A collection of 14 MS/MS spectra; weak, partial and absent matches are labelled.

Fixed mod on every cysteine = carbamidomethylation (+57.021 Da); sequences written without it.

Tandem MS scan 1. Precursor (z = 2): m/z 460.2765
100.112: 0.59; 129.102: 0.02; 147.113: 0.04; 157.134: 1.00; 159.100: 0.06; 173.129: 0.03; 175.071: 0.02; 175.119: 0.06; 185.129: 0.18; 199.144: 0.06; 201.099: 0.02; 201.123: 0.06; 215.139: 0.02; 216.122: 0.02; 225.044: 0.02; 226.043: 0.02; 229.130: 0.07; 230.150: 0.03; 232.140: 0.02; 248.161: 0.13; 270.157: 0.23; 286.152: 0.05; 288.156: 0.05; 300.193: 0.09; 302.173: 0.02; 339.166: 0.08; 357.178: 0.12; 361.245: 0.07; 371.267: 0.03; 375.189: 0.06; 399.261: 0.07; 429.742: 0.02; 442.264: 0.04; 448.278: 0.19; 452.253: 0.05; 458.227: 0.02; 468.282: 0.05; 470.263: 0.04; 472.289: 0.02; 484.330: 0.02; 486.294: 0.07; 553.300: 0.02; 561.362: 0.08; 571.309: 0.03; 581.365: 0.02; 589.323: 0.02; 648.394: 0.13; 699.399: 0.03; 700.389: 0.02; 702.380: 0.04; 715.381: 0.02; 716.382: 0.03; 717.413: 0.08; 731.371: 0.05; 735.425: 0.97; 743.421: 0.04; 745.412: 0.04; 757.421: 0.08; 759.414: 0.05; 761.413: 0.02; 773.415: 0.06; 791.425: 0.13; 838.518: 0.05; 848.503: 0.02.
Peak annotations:
ion	m/z
y1-18	129.102
y1	147.113
a2	157.134
internal IS-28	173.129
internal SS	175.071
b2	185.129
internal IS	201.123
internal LT	215.139
y2-18	230.150
y2	248.161
internal ISS	288.156
internal SLT	302.173
y3	361.245
internal SSIS	375.189
y4	448.278
y5	561.362
y6	648.394
y7-18	717.413
y7	735.425
y8	848.503
Best candidate: AISSISLTK (99%)
Precursor error: -0.2 ppm
Organism: Drosophila melanogaster

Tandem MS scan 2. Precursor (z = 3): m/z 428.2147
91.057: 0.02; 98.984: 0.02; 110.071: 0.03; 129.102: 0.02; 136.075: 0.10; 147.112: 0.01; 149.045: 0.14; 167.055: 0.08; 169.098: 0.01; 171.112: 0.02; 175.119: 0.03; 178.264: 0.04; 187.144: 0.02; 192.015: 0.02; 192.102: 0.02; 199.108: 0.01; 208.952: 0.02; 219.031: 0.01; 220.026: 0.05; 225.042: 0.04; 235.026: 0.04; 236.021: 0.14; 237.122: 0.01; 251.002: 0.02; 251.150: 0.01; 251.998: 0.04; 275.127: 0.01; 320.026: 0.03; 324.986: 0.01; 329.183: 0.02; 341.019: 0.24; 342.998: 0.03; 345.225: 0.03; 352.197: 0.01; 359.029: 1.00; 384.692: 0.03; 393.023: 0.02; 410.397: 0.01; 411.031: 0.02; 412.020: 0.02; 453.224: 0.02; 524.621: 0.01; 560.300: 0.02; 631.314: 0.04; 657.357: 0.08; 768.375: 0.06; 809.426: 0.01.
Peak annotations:
ion	m/z
imm(H)	110.071
imm(Y)	136.075
y1	175.119
a2	237.122
y3	345.225
y7^2	384.692
y8^2	453.224
y6	631.314
y7	768.375
Best candidate: YTIHHGNDGLR (90%)
Precursor error: +0.7 ppm

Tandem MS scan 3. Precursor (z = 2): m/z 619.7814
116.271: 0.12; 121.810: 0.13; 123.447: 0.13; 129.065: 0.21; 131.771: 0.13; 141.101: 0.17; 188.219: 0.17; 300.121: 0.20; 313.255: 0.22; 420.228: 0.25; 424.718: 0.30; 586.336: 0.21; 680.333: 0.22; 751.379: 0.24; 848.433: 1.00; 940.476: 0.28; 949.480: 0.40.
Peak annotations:
ion	m/z
y3	420.228
y7^2	424.718
y6	751.379
y7	848.433
y8	949.480
Best candidate: ECTPMSISWK (90%)
Precursor error: +0.9 ppm
Organism: Drosophila melanogaster

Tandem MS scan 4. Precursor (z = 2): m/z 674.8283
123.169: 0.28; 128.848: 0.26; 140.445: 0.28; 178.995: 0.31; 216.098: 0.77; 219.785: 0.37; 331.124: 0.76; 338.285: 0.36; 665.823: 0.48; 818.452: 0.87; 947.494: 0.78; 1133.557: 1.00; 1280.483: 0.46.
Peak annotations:
ion	m/z
b2	216.098
b3	331.124
p-18^2	665.823
y7	818.452
y8	947.494
y10	1133.557
Best candidate: SQDAEGWTAQKK (90%)
Precursor error: +0.1 ppm
Organism: Drosophila melanogaster

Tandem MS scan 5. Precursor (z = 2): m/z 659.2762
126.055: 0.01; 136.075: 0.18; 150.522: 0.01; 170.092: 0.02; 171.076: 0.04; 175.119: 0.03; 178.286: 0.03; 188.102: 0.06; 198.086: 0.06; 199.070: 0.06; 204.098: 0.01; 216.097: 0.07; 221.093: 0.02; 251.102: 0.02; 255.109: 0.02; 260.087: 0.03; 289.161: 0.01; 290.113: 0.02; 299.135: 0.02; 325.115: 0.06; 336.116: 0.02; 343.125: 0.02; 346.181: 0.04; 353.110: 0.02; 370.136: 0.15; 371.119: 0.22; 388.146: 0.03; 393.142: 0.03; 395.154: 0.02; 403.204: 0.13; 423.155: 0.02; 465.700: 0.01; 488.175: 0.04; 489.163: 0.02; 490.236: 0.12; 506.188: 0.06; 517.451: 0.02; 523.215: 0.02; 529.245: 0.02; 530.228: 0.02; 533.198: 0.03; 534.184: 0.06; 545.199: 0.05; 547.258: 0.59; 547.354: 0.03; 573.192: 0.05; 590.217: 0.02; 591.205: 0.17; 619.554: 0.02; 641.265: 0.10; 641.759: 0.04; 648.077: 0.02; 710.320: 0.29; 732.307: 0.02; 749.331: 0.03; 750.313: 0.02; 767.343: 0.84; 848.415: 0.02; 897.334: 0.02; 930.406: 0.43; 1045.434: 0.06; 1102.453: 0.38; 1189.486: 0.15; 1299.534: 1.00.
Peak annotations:
ion	m/z
imm(Y)	136.075
y1	175.119
a2	188.102
b2-18	198.086
b2-17	199.070
b2	216.097
internal YG	221.093
b3-18	255.109
internal SGD	260.087
y3	289.161
internal GDY	336.116
y4	346.181
b4-18	370.136
b4-17	371.119
b4	388.146
internal GDYG	393.142
y5	403.204
y6	490.236
y11^2	523.215
y7-18	529.245
y7-17	530.228
b5-18	533.198
b5-17	534.184
y7	547.258
b6-18	590.217
b6-17	591.205
y8	710.320
y9-18	749.331
y9-17	750.313
y9	767.343
b9-18	897.334
y10	930.406
y11	1045.434
y12	1102.453
y13	1189.486
Best candidate: QSGDYGYGSGGGGR (99%)
Precursor error: -0.2 ppm

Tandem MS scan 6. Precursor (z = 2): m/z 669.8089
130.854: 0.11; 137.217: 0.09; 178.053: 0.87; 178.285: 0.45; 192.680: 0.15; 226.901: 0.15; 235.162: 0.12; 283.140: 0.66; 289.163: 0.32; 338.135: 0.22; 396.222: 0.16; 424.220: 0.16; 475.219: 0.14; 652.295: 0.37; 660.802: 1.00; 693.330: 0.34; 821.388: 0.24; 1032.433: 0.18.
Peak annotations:
ion	m/z
y2	289.163
b3-17	338.135
y4	475.219
p-18^2	660.802
y6	693.330
y7	821.388
b9-18	1032.433
Best candidate: QPEYQFAADNR (90%)
Precursor error: +2.4 ppm
Organism: Drosophila melanogaster

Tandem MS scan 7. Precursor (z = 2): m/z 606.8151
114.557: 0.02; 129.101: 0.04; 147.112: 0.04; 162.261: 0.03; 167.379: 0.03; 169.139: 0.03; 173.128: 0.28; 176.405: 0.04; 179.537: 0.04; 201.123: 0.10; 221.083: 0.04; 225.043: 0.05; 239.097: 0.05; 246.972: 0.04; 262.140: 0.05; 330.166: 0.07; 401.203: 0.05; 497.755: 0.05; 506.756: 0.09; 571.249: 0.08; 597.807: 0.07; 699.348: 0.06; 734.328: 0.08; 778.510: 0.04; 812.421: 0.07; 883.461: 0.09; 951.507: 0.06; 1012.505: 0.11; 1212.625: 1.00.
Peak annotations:
ion	m/z
y1-18	129.101
y1	147.112
a2	173.128
b2	201.123
y2	262.140
b3	330.166
b4	401.203
y9-18^2	497.755
y9^2	506.756
y5	571.249
p-18^2	597.807
y6	699.348
y7	812.421
y8	883.461
y9	1012.505
p	1212.625
Best candidate: SIEALKGHDDK (99%)
Precursor error: +0.8 ppm
Organism: Drosophila melanogaster

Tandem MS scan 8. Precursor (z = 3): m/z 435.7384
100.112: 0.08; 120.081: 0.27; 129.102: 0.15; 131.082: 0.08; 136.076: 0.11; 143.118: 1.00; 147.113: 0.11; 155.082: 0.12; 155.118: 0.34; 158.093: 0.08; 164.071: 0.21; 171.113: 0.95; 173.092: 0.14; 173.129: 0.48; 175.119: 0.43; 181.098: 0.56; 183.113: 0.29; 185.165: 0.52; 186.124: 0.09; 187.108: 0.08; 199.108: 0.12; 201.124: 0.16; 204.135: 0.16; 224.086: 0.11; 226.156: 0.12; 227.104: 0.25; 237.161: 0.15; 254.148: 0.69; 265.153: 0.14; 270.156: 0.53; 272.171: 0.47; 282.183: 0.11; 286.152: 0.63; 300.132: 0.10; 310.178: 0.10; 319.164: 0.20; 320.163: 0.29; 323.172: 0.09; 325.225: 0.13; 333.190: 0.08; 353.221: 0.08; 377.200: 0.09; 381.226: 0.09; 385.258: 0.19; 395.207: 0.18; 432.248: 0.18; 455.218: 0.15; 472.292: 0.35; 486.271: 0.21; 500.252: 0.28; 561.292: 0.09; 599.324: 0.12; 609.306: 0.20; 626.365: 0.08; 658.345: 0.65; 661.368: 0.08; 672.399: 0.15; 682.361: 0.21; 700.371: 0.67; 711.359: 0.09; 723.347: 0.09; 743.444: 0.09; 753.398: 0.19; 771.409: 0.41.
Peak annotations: no ion series assigned
Best candidate: none found

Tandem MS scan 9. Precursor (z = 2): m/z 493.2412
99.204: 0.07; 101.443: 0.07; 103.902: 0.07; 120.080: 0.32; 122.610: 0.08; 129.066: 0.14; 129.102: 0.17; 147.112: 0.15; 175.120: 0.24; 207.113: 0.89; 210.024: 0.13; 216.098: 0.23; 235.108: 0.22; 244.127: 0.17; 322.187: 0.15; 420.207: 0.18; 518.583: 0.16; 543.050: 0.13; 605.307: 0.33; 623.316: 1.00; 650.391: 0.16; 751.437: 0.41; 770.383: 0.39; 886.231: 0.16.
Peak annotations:
ion	m/z
imm(F)	120.080
b2	129.066
y1	175.120
internal SF-28	207.113
b3	216.098
internal SF	235.108
y2	322.187
y7-18^2	420.207
y5-18	605.307
y5	623.316
y6	770.383
Best candidate: AGSFETAFR (80%) or none of these (20%)

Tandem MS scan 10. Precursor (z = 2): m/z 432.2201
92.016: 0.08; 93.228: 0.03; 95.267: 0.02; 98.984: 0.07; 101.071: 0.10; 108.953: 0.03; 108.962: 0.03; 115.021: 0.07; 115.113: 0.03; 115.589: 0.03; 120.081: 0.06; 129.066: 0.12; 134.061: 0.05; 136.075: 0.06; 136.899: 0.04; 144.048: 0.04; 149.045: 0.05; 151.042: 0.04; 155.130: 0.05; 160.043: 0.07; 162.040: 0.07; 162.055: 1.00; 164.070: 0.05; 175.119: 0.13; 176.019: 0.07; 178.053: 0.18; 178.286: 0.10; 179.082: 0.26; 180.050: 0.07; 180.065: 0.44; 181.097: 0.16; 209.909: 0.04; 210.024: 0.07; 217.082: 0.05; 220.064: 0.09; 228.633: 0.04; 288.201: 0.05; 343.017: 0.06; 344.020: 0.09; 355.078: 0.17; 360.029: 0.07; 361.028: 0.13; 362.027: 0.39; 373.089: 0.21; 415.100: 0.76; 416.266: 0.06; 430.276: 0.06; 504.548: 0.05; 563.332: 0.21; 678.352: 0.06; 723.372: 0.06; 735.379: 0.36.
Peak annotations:
ion	m/z
a2	101.071
imm(F)	120.081
b2	129.066
y1	175.119
y2	288.201
y3	416.266
y4	563.332
y5	678.352
y6	735.379
Best candidate: GAGDFQLR (90%)
Precursor error: -4.7 ppm
Organism: Drosophila melanogaster

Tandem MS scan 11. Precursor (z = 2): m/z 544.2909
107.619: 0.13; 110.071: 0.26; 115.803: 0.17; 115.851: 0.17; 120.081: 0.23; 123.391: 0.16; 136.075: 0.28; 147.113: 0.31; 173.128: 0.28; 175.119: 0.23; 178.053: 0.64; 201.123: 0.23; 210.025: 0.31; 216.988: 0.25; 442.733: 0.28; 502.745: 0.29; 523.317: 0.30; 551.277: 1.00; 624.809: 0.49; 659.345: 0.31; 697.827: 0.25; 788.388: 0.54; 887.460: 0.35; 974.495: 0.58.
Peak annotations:
ion	m/z
a2	173.128
y1	175.119
b2	201.123
y5	659.345
y6	788.388
y7	887.460
y8	974.495
Best candidate: ISVENEQLR (95%)
Precursor error: +0.3 ppm
Organism: Drosophila melanogaster

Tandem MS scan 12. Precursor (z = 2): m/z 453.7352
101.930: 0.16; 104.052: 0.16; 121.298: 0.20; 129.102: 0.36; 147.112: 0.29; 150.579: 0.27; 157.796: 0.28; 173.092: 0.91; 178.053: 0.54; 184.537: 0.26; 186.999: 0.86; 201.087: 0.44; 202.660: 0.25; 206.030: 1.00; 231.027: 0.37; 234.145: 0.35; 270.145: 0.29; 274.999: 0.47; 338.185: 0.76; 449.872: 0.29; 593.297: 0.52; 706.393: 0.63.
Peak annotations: no ion series assigned
Best candidate: none found

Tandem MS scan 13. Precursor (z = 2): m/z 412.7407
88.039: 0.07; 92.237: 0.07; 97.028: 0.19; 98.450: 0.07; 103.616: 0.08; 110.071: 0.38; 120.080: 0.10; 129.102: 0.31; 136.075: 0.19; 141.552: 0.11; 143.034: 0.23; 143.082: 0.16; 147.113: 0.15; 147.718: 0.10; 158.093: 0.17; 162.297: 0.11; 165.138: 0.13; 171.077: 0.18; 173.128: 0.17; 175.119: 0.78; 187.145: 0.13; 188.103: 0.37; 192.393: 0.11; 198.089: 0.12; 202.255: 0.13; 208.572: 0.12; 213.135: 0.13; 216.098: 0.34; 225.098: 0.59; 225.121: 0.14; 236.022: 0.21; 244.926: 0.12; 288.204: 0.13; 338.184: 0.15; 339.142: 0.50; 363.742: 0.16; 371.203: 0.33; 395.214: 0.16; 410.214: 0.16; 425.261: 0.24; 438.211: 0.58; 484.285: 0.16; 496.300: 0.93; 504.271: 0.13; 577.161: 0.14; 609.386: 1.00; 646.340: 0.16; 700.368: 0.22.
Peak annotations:
ion	m/z
imm(H)	110.071
y1-17	158.093
y1	175.119
a2	188.103
b2-18	198.089
b2	216.098
y2	288.204
y3	425.261
y4	496.300
y5	609.386
Best candidate: NTLAHIR (85%) or none of these (15%)
Precursor error: +0.5 ppm

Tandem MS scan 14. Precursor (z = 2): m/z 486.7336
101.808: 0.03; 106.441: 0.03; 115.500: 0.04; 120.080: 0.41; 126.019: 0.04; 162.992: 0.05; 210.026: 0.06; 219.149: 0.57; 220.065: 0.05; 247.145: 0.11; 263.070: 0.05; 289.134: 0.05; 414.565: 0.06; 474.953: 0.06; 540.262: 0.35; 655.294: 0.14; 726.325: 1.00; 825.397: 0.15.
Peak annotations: no ion series assigned
Best candidate: none found

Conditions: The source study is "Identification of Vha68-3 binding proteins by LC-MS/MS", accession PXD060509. Species of origin: Drosophila melanogaster. The study identifies proteins that bind Vha68-3 in Drosophila S2 cells. HA-tagged Vha68-3 was expressed and immunoprecipitated with anti-HA beads, and bound proteins were identified by label-free LC-MS/MS and compared with a control immunoprecipitation. The enzyme used for digestion was trypsin. The instrument was Orbitrap Fusion Lumos. Multiply charged fragments may be listed at their singly charged m/z, since the data were charge-deconvoluted.